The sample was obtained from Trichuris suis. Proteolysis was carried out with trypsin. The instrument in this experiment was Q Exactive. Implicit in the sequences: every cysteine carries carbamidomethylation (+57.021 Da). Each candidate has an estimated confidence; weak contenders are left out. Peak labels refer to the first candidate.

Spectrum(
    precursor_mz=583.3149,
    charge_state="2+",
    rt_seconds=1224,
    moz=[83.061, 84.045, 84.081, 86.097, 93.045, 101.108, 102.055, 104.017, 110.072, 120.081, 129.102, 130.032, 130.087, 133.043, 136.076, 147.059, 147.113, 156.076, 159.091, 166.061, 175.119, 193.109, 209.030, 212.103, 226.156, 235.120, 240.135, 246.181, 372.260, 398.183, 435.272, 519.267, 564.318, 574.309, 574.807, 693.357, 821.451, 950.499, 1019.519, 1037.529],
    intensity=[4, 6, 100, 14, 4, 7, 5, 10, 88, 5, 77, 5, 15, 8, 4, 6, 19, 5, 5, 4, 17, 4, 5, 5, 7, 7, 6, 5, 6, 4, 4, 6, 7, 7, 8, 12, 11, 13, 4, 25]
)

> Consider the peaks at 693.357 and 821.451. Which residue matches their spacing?
Subtraction gives 128.094, which matches the residue mass of lysine (K) (128.095).

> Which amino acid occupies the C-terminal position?
Arginine (R)

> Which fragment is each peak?
175.12 is y1; 435.27 is y3; 564.32 is y4; 693.36 is y5; 821.45 is y6; 950.50 is y7; 1037.53 is y8; 519.27 is y8^2; 1019.52 is y8-H2O; 101.11 is a1; 574.31 is precursor-H2O^2; 574.81 is precursor-NH3^2; 84.05 is Imm-E-H2O; 84.08 is Imm-K-NH3; 86.10 is Imm-L/I; 102.06 is Imm-E; 120.08 is Imm-F

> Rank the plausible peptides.
* KSEKEELFR (99%)